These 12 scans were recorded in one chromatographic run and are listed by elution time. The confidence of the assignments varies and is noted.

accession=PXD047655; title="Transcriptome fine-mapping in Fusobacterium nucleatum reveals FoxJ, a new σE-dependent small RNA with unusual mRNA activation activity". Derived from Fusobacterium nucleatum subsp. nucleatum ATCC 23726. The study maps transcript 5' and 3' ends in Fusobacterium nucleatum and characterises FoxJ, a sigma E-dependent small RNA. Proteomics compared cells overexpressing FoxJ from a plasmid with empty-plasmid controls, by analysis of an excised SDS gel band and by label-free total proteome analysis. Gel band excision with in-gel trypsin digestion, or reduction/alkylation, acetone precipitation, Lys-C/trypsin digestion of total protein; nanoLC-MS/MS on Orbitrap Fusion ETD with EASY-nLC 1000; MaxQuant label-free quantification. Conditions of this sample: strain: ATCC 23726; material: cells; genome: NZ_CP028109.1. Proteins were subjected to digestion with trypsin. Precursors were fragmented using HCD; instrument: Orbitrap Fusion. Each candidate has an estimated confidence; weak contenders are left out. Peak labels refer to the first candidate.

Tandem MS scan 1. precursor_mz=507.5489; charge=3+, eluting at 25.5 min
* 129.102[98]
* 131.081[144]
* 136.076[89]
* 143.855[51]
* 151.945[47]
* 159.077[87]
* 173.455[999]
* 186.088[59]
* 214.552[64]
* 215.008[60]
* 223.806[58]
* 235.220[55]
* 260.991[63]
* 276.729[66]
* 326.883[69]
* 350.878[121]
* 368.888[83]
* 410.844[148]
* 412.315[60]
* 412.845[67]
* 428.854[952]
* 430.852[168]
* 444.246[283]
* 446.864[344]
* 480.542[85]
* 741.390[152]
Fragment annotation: no ion series assigned
Rank 1: unidentified

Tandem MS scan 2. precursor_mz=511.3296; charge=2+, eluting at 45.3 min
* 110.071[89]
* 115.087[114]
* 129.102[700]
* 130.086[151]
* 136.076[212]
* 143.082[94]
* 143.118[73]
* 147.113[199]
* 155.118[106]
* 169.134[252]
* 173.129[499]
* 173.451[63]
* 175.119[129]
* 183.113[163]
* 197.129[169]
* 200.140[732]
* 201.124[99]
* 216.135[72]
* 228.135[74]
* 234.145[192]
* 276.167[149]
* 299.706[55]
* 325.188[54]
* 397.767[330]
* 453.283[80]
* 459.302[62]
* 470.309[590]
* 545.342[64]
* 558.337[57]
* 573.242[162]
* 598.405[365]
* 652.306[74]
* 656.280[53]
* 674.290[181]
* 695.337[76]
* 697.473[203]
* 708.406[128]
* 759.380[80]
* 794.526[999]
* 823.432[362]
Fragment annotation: 175.12 [y1]; 470.31 [y4]; 598.41 [y5]; 299.71 [y5++]; 697.47 [y6]; 794.53 [y7]; 397.77 [y7++]; 228.14 [b2]; 325.19 [b3]; 453.28 [y4-NH3]; 200.14 [a2]; 169.13 [int PV-CO]; 197.13 [int PV]
Rank 1: NLPVKPVVR
Reliability: good, 90%
Also possible: none
Mass error: +0.2 ppm | Matched intensity: 49% | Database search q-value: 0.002 | Source protein: Uncharacterized protein (HMPREF0397_0380, D5RAZ5) | Protein positions: 59-67 | Residues the ladder does not order: N1-L2, P6-V8

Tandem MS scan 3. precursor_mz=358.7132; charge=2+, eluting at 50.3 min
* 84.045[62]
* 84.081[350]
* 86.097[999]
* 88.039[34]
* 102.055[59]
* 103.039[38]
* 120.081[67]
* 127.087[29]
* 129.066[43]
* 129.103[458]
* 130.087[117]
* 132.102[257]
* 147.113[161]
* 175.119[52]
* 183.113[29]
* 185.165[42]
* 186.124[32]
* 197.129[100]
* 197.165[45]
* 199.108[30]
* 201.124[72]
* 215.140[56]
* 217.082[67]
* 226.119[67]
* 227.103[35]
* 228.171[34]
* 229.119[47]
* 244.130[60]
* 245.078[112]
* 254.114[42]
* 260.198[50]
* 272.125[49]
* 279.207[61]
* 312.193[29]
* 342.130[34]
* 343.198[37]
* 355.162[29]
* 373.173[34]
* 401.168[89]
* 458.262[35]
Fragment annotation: no ion series assigned
Rank 1: unknown

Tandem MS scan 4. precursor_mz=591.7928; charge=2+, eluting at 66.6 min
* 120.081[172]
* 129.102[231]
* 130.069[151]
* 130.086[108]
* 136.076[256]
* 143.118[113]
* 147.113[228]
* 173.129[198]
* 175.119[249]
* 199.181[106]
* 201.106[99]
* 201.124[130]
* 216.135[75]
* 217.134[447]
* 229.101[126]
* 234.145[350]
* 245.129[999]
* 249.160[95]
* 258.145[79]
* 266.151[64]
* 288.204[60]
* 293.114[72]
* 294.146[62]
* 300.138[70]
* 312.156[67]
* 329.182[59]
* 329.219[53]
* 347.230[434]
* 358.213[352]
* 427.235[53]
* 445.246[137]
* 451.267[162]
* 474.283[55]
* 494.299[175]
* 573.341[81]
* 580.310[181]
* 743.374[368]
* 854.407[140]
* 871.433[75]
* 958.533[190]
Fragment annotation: no ion series assigned
Rank 1: unassigned

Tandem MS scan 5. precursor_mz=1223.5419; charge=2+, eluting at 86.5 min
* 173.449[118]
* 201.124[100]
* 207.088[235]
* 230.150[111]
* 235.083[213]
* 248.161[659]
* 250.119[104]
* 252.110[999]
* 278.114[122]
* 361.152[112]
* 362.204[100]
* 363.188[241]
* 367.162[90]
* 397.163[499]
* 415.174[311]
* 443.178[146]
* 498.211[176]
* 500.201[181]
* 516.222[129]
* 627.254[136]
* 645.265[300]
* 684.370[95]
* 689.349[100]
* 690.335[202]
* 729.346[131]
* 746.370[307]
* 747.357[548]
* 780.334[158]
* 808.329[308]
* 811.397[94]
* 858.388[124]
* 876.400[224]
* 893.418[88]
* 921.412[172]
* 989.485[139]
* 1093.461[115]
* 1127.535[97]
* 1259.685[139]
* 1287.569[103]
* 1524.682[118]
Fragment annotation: no ion series assigned
Rank 1: no reliable match

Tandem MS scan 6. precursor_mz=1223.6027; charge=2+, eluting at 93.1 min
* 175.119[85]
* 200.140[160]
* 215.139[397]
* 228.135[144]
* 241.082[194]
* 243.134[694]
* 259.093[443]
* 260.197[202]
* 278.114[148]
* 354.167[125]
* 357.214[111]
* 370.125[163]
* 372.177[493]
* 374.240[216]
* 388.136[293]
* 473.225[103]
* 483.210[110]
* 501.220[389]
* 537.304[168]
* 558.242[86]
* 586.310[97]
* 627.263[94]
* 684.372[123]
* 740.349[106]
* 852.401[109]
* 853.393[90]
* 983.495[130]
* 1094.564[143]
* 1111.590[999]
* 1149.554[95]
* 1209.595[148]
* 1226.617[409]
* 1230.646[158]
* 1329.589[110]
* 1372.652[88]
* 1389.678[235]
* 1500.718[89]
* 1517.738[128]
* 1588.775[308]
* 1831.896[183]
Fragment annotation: no ion series assigned
Rank 1: no reliable match

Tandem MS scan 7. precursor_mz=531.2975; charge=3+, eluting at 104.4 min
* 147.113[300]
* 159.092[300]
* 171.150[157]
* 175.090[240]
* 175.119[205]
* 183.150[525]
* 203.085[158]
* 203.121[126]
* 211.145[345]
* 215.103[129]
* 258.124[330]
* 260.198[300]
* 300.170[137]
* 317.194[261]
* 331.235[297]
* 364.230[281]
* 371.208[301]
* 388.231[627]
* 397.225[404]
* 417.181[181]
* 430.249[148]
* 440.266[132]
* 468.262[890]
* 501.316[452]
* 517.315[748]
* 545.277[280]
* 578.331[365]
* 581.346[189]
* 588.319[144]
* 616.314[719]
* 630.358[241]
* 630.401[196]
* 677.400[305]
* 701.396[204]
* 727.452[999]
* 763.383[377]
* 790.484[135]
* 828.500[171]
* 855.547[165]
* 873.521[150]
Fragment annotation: no ion series assigned
Rank 1: no confident match
Part of the spectrum fits: VVLHEVLTAELAAAR [z=3] - 175.12 [y1]; 317.19 [y3]; 388.23 [y4]; 501.32 [y5]; 578.33 [b5]; 630.36 [y6]; 677.40 [b6]; 701.40 [y7]; 790.48 [b7]

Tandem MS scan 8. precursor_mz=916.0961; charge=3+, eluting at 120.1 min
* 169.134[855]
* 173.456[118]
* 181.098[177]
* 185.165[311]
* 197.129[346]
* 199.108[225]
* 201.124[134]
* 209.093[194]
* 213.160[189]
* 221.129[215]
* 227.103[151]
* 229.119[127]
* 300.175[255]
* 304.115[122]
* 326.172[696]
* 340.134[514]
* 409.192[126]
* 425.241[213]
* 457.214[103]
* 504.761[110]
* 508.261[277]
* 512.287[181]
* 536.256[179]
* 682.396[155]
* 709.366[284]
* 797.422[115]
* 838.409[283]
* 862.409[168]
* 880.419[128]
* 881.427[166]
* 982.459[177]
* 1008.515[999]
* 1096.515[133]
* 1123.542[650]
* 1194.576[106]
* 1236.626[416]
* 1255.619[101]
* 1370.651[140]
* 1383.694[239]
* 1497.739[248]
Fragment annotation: no ion series assigned
Rank 1: unassigned
Part of the spectrum fits: EPMPVEVSDTYNFLDGLEQRYDK [z=3] - 227.10 [b2]; 709.37 [y5]; 838.41 [y6]; 1008.52 [y8]; 1123.54 [y9]; 1236.63 [y10]; 1383.69 [y11]; 1497.74 [y12]

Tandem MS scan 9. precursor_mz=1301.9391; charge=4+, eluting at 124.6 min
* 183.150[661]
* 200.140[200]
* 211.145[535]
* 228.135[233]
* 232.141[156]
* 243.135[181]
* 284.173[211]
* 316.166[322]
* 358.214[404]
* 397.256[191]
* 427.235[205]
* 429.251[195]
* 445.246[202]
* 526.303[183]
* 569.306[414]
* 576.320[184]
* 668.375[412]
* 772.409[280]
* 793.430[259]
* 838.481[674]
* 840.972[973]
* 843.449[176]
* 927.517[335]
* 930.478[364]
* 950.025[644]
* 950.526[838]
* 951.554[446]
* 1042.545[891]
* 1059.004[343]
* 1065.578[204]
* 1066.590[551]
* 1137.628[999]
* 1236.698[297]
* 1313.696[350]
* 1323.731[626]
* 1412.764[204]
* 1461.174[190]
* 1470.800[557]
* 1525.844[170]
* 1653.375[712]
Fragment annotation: no ion series assigned
Rank 1: not identified

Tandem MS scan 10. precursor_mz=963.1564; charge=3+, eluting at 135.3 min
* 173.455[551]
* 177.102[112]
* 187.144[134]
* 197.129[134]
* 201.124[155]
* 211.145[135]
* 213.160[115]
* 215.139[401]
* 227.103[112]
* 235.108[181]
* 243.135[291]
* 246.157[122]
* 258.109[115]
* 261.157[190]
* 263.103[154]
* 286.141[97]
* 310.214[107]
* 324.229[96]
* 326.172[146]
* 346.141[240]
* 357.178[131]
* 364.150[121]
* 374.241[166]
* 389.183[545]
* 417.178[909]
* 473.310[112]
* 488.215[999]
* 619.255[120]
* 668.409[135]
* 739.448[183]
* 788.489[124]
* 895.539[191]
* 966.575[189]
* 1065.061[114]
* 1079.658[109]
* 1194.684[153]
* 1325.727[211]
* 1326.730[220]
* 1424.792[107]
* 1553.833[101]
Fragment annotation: 668.41 [y6]; 739.45 [y7]; 895.54 [y9]; 417.18 [b4]; 488.22 [b5]; 619.26 [b6]; 201.12 [y4-NH3++]; 389.18 [a4]; 286.14 [int DLG]; 357.18 [int VQE]
Rank 1: [-17.0265]-QTGFAMLATNSVQEVM[+15.9949]DLGGVAHLSALK
Reliability: tentative, 60%
Also possible: none

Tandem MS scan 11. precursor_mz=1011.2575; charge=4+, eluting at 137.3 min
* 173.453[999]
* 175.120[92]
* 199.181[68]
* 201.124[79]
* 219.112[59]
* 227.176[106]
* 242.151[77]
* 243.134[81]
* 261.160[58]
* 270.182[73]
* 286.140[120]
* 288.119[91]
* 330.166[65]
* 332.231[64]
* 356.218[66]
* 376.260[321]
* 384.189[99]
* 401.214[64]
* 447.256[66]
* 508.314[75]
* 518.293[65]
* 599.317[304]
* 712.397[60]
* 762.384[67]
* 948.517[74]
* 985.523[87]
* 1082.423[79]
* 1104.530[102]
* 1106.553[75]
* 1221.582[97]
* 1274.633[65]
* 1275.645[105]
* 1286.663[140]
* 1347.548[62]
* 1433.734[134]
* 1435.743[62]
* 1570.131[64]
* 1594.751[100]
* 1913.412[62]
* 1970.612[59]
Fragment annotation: no ion series assigned
Rank 1: no peptide assigned

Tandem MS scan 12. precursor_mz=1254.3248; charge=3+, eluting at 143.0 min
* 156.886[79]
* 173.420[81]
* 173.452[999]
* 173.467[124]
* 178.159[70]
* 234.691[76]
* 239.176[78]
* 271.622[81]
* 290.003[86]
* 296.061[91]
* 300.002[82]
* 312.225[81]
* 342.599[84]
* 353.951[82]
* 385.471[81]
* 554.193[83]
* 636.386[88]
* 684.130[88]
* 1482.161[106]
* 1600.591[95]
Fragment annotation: no ion series assigned
Rank 1: unidentified